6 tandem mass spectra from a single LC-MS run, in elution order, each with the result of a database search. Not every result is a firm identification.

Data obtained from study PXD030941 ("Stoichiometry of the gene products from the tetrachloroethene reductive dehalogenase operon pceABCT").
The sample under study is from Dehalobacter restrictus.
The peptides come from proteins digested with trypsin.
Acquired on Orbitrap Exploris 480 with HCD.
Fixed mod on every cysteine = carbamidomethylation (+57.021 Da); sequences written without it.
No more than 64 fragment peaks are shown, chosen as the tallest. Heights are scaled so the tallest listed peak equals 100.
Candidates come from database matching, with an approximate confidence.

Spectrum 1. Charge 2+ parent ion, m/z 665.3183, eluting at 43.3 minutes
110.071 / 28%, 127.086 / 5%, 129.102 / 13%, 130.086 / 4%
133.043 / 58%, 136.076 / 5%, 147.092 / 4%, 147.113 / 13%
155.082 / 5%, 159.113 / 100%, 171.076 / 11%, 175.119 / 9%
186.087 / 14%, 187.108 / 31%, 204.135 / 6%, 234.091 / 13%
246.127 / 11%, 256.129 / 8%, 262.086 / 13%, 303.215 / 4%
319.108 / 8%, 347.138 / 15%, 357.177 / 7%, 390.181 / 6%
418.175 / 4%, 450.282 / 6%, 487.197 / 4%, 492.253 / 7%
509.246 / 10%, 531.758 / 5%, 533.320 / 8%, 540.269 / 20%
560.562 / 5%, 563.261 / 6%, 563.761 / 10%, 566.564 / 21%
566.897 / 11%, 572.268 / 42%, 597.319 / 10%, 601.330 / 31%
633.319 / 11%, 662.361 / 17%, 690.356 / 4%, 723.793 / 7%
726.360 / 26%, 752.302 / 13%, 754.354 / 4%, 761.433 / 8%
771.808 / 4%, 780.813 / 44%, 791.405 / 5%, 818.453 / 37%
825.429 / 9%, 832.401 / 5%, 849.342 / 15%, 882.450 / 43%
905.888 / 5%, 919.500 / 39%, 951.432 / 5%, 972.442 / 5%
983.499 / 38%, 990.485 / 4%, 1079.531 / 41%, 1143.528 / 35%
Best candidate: SVCTGVEM(+15.99)FRK (prob. 99%)
Chemical formula: C55H92N16O18S2 | Mass error: +0.3 ppm
Explained peaks: a2 (159.113) | C(cam) immonium (133.043) | y7 (882.450) | y9++ (572.268) | y9-CH4SO (1079.531) | y8-CH4SO (919.500) | y8 (983.499) | y7-CH4SO (818.453) | y9 (1143.528) | b2 (187.108) | y5 (726.360) | y9-CH4SO++ (540.269) | y5-CH4SO (662.361) | b3 (347.138) | y1-H2O (129.102) | y1 (147.113) | precursor-CH4SO++ (633.319) | y4 (597.319) | y9-NH3++ (563.761) | y6 (825.429) | internal-CTG (319.108) | y6-CH4SO (761.433) | y4-CH4SO (533.320) | y8++ (492.253) | y9-H2O++ (563.261) | y3 (450.282) | y2 (303.215) | internal-VCTG (418.175) | b5-H2O (487.197) | y1-NH3 (130.086)

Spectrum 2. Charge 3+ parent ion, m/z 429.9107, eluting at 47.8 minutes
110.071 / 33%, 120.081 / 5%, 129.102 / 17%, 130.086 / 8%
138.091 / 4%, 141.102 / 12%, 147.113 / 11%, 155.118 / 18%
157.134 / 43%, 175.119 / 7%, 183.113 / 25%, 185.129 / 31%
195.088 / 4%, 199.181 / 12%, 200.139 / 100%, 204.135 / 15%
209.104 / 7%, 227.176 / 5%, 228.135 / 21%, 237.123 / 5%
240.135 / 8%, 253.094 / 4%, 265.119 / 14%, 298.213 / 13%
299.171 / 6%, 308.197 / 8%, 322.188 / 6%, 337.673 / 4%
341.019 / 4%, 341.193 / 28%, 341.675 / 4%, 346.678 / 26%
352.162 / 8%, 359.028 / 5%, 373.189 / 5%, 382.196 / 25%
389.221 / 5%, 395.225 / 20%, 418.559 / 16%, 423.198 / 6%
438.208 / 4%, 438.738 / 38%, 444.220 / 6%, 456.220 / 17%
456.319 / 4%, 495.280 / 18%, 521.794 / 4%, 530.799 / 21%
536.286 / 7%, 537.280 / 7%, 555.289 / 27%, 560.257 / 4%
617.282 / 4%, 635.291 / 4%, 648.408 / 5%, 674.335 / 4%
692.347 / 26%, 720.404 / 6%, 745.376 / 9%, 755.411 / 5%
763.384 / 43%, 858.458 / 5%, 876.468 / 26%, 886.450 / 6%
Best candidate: NLAIIAHVDHGK (prob. 50%) / NIAIIAHVDHGK (prob. 50%)
Mass alone cannot separate the I and L versions.
Explained peaks under the best match: a2 (200.139) | y7 (763.384) | internal-LA-CO (157.134) | y8++ (438.738) | H immonium (110.071) | internal-LA (185.129) | y3 (341.193) | y5 (555.289) | y6++ (346.678) | y6 (692.347) | y8 (876.468) | y7++ (382.196) | y10++ (530.799) | b2 (228.135) | b4-NH3 (395.225) | y9++ (495.280) | y4 (456.220) | y1-H2O (129.102) | y2 (204.135) | internal-LAI (298.213) | internal-II-CO (199.181) | y1 (147.113) | y7-H2O (745.376) | internal-HVD (352.162) | y1-NH3 (130.086) | internal-AH (209.104) | y5-H2O (537.280) | b3 (299.171) | internal-IAH (322.188) | internal-AHVD (423.198) | internal-II (227.176) | y7-H2O++ (373.189) | y8-H2O (858.458) | y6-H2O (674.335) | y10-H2O++ (521.794) | internal-HG (195.088) | internal-DH (253.094) | y6-H2O++ (337.673) | y4-H2O (438.208)

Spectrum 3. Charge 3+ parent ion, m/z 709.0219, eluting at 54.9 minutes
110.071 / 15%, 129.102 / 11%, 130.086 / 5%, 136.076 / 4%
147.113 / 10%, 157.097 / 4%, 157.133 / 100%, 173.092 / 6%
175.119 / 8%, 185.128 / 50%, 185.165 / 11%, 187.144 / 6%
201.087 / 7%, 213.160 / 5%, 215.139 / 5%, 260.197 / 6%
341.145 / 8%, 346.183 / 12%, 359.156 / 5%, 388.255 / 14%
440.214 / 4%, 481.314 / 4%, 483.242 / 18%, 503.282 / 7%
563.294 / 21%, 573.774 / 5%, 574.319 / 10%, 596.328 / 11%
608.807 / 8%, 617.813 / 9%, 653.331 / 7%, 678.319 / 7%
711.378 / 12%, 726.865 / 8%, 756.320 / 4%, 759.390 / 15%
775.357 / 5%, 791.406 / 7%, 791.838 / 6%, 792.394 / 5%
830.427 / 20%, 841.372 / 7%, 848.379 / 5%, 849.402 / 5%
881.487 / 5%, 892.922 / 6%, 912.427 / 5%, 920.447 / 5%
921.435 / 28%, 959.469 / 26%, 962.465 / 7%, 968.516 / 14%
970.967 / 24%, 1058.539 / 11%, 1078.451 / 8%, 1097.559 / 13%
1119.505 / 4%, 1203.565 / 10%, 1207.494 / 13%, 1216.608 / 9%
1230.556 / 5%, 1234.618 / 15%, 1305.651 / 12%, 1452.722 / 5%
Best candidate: AIVGSNMFAHESGIHADGALK (prob. 99%)
Chemical formula: C92H145N27O29S | Mass error: +0.8 ppm
Explained peaks: a2 (157.133) | b2 (185.128) | y18++ (921.435) | y19++ (970.967) | y12 (1234.618) | H immonium (110.071) | y4 (388.255) | y10 (968.516) | y11 (1097.559) | y13 (1305.651) | y7 (711.378) | internal-IV-CO (185.165) | y1-H2O (129.102) | y1 (147.113) | y6 (574.319) | y12-H2O (1216.608) | y12++ (617.813) | y14++ (726.865) | y12-H2O++ (608.807) | y5 (503.282) | y13++ (653.331) | y17++ (892.922) | y2 (260.197) | y1-NH3 (130.086) | y18-H2O++ (912.427) | y16++ (849.402) | internal-IV (213.160) | y14 (1452.722) | y9 (881.487) | internal-VG (157.097)

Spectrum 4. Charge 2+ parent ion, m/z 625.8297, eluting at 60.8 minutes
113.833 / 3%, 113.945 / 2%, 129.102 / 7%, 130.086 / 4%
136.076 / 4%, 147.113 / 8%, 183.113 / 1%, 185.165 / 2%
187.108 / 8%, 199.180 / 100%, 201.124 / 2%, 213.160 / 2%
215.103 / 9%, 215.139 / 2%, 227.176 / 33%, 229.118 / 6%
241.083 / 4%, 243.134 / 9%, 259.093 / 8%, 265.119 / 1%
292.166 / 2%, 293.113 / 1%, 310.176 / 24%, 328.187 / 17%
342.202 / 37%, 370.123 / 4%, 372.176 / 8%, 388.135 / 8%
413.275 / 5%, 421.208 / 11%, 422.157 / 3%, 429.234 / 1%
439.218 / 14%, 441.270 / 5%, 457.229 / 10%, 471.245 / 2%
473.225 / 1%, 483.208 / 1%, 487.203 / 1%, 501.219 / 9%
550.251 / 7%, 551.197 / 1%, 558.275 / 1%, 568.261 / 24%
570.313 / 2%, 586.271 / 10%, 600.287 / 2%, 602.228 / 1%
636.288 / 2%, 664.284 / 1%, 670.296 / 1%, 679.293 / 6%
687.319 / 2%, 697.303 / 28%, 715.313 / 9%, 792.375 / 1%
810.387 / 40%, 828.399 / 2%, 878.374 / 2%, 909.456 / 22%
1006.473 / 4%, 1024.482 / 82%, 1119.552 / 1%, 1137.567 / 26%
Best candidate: ILDVLEEEYK (prob. 99%)
Chemical formula: C57H91N11O20 | Mass error: +0.5 ppm
Explained peaks: a2 (199.180) | y8 (1024.482) | y6 (810.387) | b3 (342.202) | b2 (227.176) | y5 (697.303) | y9 (1137.567) | y2 (310.176) | y4 (568.261) | y7 (909.456) | internal-LDV (328.187) | y3 (439.218) | y3-H2O (421.208) | internal-DVLE (457.229) | internal-LEEE (501.219) | internal-LE (243.134) | internal-DV (215.103) | internal-DV-CO (187.108) | y1 (147.113) | internal-EE (259.093) | internal-EEE (388.135) | internal-LEE (372.176) | y1-H2O (129.102) | y4-H2O (550.251) | y5-H2O (679.293) | internal-LD (229.118) | a4 (413.275) | b4 (441.270) | Y immonium (136.076) | internal-EEE-H2O (370.123) | y8-H2O (1006.473) | y1-NH3 (130.086) | internal-EE-H2O (241.083) | internal-EEY (422.157) | internal-VL (213.160) | internal-VL-CO (185.165) | y2-H2O (292.166) | internal-LD-CO (201.124) | internal-VLEE (471.245) | internal-LE-CO (215.139) | internal-EEEY (551.197) | y9-H2O (1119.552) | y6-H2O (792.375) | internal-EY-CO (265.119) | internal-EY (293.113)

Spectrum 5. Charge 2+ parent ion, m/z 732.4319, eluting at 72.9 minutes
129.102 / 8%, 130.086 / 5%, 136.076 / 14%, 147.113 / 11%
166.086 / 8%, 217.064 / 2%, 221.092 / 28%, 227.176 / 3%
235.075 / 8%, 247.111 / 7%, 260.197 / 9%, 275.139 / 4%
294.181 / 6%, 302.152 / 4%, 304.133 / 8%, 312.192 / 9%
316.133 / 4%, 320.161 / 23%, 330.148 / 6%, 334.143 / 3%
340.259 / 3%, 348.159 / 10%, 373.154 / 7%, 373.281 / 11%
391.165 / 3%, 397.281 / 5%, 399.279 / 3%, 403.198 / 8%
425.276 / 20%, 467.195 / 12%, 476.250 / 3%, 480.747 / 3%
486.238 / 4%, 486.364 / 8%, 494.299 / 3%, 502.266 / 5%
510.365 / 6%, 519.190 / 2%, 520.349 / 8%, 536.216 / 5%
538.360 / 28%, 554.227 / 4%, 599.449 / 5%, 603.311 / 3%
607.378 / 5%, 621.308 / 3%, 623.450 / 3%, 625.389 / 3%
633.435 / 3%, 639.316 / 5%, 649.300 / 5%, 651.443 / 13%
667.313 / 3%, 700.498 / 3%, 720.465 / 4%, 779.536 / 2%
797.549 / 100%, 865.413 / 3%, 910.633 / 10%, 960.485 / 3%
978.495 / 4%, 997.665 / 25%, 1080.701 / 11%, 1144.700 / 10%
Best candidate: YGVM(+15.99)SIPTLLLIK (prob. 99%)
Chemical formula: C69H118N14O18S | Mass error: +1.6 ppm
Explained peaks: y7 (797.549) | b2 (221.092) | internal-PTLLL (538.360) | y9 (997.665) | b3 (320.161) | internal-IPTL (425.276) | Y immonium (136.076) | internal-PTLLLI (651.443) | b4 (467.195) | y10-CH4SO (1080.701) | y1 (147.113) | y3 (373.281) | y10 (1144.700) | internal-M(+15.99)SI (348.159) | y8 (910.633) | internal-IPT (312.192) | y2 (260.197) | internal-M(+15.99)S (235.075) | internal-GVM(+15.99) (304.133) | b4-CH4SO (403.198) | y1-H2O (129.102) | y4 (486.364) | internal-VM(+15.99) (247.111) | internal-M(+15.99)SI-H2O (330.148) | internal-IPT-H2O (294.181) | b6-H2O (649.300) | a6 (639.316) | b5-H2O (536.216) | y5 (599.449) | y1-NH3 (130.086) | internal-VM(+15.99)S-H2O (316.133) | b3-H2O (302.152) | b9 (978.495) | b5 (554.227) | y7++ (399.279) | internal-VM(+15.99)S (334.143) | internal-GVM(+15.99)S (391.165) | b6 (667.313) | internal-LLL (340.259) | b9-H2O (960.485) | y6 (700.498) | internal-LL (227.176) | b8 (865.413) | b6-CH4SO (603.311) | y7-H2O (779.536) | internal-M(+15.99)S-H2O (217.064)

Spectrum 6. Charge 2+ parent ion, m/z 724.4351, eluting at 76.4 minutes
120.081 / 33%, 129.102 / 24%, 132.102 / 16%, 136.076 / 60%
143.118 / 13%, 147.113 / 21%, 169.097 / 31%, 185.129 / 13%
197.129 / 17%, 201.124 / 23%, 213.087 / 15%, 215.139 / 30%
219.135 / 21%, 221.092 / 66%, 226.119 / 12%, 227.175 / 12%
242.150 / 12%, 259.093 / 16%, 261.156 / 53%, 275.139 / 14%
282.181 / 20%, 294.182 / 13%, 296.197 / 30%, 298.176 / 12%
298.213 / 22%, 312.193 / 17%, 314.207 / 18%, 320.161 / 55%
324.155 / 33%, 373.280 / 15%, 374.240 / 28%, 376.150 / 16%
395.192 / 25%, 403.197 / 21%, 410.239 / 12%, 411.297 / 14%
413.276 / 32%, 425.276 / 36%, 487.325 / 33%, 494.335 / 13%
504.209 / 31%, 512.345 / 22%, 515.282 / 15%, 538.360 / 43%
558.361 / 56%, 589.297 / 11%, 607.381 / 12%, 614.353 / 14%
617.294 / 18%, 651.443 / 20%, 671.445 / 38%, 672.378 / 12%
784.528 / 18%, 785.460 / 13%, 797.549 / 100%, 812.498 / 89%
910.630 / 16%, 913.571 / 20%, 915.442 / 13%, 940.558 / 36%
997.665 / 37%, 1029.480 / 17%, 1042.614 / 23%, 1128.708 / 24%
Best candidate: YGVMSIPTLLLIK (prob. 99%)
Chemical formula: C69H118N14O17S | Mass error: +2.5 ppm
Explained peaks: y7 (797.549) | b2 (221.092) | Y immonium (136.076) | b3 (320.161) | internal-PTLLL (538.360) | y9 (997.665) | internal-IPTL (425.276) | y10 (1128.708) | y1-H2O (129.102) | y1 (147.113) | internal-PTLLLI (651.443) | internal-IPT (312.193) | y8 (910.630) | y3 (373.280) | internal-IPT-H2O (294.182) | internal-SIP (298.176)